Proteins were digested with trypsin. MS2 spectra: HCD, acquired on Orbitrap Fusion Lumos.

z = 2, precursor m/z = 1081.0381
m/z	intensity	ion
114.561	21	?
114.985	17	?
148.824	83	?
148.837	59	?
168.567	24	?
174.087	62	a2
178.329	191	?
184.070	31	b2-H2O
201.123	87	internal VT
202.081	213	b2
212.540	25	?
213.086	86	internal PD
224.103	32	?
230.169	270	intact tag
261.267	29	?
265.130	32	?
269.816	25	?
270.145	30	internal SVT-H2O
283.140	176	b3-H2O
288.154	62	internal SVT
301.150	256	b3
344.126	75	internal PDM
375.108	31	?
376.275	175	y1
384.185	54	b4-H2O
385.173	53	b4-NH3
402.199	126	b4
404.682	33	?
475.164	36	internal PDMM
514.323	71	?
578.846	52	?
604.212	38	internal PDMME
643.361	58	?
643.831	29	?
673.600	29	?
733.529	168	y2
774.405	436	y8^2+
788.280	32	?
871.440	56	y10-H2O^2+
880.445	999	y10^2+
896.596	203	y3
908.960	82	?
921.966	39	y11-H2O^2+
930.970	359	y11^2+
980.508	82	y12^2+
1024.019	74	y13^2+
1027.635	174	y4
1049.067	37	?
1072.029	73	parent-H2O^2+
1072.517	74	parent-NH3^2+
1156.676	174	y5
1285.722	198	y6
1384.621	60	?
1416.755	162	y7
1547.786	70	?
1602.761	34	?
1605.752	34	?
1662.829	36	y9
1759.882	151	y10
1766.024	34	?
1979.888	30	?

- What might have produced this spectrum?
  NSVTPDMMEEMYK[+229.1629]K[+229.1629] (confident, 99%)

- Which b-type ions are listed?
  b2, b3 and b4.

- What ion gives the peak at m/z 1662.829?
  The peak at m/z 1662.829 is assigned to y9, which represents the last 9 residues (DMMEEMYKK), charge 1+.

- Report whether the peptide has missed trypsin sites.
  The missed-cleavage count is 1, with no cut after K13.